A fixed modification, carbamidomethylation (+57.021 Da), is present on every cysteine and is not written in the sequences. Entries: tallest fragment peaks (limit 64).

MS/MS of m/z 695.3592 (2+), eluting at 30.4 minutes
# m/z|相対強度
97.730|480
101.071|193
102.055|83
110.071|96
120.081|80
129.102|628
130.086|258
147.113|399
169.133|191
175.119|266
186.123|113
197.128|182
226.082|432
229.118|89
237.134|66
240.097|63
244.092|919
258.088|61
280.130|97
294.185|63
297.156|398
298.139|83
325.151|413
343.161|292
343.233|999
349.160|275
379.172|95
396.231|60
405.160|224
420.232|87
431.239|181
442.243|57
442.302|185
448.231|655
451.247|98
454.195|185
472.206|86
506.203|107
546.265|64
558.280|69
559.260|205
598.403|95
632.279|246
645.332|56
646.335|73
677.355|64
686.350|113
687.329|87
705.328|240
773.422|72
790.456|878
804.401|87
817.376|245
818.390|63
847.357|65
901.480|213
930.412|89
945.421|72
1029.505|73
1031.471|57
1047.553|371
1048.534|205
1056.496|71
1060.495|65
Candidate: ENVEQPNHVPVK
How sure: very strong, 99%
Not ruled out: none close
Modifications: none
Elemental formula: C60H96N18O20
Theoretical neutral mass: 1388.7048 Da
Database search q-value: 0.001
Source protein: Inactive phospholipase C-like protein 2 (Plcl2, Q8K394)
Protein positions: 600-611
Protein's organism: Mus musculus
Assigned peaks: [(343.23, "y3"), (244.09, "b2"), (790.46, "y7"), (448.23, "int. PNHV"), (129.10, "y1-H2O"), (226.08, "b2-H2O"), (325.15, "b3-H2O"), (147.11, "y1"), (1047.55, "y9"), (343.16, "b3"), (349.16, "int. PNH"), (130.09, "y1-NH3"), (901.48, "y8-NH3"), (101.07, "imm(Q)"), (169.13, "int. VP-CO"), (442.30, "y4"), (454.20, "b4-H2O"), (197.13, "int. VP"), (686.35, "parent-H2O++"), (451.25, "y8-NH3++"), (110.07, "imm(H)"), (930.41, "b8-H2O"), (229.12, "int. VE"), (472.21, "b4"), (102.06, "a1"), (237.13, "int. HV")]

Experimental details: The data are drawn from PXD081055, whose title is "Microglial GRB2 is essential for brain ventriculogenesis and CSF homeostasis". Species: Mus musculus. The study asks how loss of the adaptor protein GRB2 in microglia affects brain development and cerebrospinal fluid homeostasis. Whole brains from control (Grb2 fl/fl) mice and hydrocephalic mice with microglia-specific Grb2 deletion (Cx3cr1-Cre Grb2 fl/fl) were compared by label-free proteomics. Whole brain lysed in RIPA, reduced, alkylated, chloroform/methanol precipitated, LysC/trypsin digested, C18 desalted; nanoLC (nanoACQUITY C18, 180 min gradient) on Q Exactive Plus, data-dependent top-20 HCD, label-free quantification. Recorded for this sample: material: whole brain; genotype: wild type (Grb2 fl/fl control). Digestion was done with trypsin. For these measurements the instrument was Q Exactive Plus and fragmentation was done by HCD.